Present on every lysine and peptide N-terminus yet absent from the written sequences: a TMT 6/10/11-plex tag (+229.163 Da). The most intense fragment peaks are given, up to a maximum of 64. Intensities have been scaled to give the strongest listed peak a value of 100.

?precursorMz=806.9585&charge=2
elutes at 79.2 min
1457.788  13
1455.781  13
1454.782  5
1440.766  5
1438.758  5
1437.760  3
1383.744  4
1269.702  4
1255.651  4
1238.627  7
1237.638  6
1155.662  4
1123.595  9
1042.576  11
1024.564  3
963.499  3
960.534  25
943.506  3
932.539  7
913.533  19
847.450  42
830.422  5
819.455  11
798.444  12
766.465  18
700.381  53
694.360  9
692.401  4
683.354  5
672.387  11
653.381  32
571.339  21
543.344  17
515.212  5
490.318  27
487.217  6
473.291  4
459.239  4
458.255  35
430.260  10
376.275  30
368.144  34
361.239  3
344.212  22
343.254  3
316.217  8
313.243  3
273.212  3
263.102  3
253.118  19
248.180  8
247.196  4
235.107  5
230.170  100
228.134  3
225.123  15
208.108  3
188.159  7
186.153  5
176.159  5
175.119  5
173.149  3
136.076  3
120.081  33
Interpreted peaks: 376.28: y1; 490.32: y2; 653.38: y3; 766.47: y4; 913.53: y5; 1042.58: y6; 1155.66: y7; 1269.70: y8; 344.21: b1; 458.26: b2; 571.34: b3; 700.38: b4; 847.45: b5; 960.53: b6; 1123.60: b7; 1237.64: b8; 473.29: y2-NH3; 1024.56: y6-H2O; 683.35: b4-NH3; 830.42: b5-NH3; 943.51: b6-NH3; 316.22: a1; 430.26: a2; 543.34: a3; 672.39: a4; 819.46: a5; 932.54: a6; 798.44: precursor-NH3++; 228.13: int NL; 120.08: Imm-F; 136.08: Imm-Y; 230.17: intact tag
Candidate: NNLEFLYNK
Estimated confidence: 99%
Next best: none
Modified residues: only the fixed ones
Elemental formula: C69[13C]8H119N15[15N]2O20
Mass error: -0.1 ppm
Explained intensity: 73%
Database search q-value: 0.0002
Source protein: GH11935p (Ostgamma, Q8SY53)
Protein positions: 205-213
Organism: Drosophila melanogaster
Observed mass: 1611.902 Da
Residues the ladder does not order: none

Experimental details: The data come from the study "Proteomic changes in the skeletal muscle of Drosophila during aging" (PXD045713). Derived from Drosophila melanogaster. The enzyme used for digestion was trypsin. Instrument: Orbitrap Fusion, HCD.